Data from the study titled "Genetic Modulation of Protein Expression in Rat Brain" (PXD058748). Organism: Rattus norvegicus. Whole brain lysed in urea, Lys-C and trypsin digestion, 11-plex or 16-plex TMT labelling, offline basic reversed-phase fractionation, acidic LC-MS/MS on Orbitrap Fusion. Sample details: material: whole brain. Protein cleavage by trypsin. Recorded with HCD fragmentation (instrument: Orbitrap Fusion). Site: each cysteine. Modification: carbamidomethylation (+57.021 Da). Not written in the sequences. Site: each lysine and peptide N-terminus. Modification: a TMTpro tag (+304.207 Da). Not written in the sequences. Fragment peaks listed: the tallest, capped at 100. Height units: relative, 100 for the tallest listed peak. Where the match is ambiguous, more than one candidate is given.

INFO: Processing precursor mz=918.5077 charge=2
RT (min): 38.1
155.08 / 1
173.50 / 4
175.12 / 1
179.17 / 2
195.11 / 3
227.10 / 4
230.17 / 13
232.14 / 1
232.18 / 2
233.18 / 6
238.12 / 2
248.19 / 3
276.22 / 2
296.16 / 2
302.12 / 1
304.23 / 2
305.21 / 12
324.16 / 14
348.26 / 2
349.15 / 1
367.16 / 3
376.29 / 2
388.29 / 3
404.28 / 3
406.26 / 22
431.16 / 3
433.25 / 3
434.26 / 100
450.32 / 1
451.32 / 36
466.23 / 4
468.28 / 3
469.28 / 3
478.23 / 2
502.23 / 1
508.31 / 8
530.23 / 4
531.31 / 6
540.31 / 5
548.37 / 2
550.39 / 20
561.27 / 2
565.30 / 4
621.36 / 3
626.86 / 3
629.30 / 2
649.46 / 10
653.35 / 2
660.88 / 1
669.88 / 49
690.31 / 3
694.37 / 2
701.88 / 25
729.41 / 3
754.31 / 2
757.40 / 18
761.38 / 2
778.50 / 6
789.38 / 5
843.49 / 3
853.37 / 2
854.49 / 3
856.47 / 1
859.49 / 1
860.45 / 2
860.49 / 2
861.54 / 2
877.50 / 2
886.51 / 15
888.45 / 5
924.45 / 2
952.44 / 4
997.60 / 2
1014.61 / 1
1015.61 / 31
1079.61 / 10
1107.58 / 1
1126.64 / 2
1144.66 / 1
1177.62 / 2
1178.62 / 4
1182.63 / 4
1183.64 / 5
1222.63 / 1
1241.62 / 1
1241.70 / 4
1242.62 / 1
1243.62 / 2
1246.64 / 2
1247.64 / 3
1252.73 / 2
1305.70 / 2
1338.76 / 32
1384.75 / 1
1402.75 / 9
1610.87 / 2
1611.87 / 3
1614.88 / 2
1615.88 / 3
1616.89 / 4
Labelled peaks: {"155.08": "int. PG", "195.11": "int. PP", "227.10": "int. PE", "302.12": "int. PGM[Oxidation]", "305.21": "cleaved tag", "324.16": "int. PPE", "406.26": "a1", "431.16": "int. EPGM[Oxidation]", "434.26": "b1", "451.32": "y1", "478.23": "int. PPEPG", "508.31": "y7-CH4SO++", "530.23": "int. PGM[Oxidation]EV", "531.31": "b2", "540.31": "y7++", "550.39": "y2", "621.36": "y9-CH4SO++", "629.30": "int. PGM[Oxidation]EVV", "649.46": "y3", "653.35": "y9++", "669.88": "y10-CH4SO++", "701.88": "y10++", "729.41": "a4", "757.40": "b4", "778.50": "y4", "861.54": "y5-CH4SO", "886.51": "precursor-CH4SO++", "1015.61": "y7-CH4SO", "1079.61": "y7", "1144.66": "y8-CH4SO", "1222.63": "b9-CH4SO", "1241.70": "y9-CH4SO", "1305.70": "y9", "1338.76": "y10-CH4SO", "1384.75": "y10-H2O", "1402.75": "y10"}
Assignment: EPPEPGM[Oxidation]EVVK (98%)
Explained intensity: 74%
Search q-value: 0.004
Taxon: Rattus norvegicus
Neutral mass: 1835.001 Da
Stretches of unproven order: P3-E4, P5-M7